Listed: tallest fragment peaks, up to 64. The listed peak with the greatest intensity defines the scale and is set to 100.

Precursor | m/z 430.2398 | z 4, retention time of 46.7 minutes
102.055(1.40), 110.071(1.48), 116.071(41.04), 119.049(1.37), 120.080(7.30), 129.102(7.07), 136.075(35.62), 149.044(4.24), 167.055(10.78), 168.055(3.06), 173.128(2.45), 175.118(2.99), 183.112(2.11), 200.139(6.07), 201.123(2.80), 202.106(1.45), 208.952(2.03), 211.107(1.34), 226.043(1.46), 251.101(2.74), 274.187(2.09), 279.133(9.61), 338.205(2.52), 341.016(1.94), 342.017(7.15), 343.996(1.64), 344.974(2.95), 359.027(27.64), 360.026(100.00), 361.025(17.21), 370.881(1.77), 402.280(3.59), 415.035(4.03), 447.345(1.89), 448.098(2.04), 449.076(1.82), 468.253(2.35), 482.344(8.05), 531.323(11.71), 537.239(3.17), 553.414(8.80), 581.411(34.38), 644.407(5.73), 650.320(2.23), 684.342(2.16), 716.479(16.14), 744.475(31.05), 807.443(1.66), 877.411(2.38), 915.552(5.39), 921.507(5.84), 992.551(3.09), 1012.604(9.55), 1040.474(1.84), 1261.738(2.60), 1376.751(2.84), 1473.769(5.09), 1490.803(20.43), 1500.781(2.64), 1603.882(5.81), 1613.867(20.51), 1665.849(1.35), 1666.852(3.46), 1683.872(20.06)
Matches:
1) NLNDRLANYLEKVR [99%]
Modified residues: none | Calculated mass: 1716.9271 Da | Precursor mass error: +1.7 ppm | Intensity explained: 21% | From protein: Keratin, type I cytoskeletal 20 (Krt20, Q9D312) | Location: 83-96 | Measured neutral mass: 1716.930 Da
Fragment ions:
102.055,immonium E
136.075,immonium Y
175.118,y1
200.139,a2
211.107,b2-17
274.187,y2
402.280,y3
531.323,y4
644.407,y5
650.320,b11-17(2+)
921.507,y7
992.551,y8
1261.738,y10
1376.751,y11
1473.769,y12-17
1490.803,y12
1603.882,y13

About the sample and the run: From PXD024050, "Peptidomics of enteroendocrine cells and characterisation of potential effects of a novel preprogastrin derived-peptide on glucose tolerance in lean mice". Organism: Mus musculus. These peptides were analyzed without prior protease digestion. Source instrument: Q Exactive.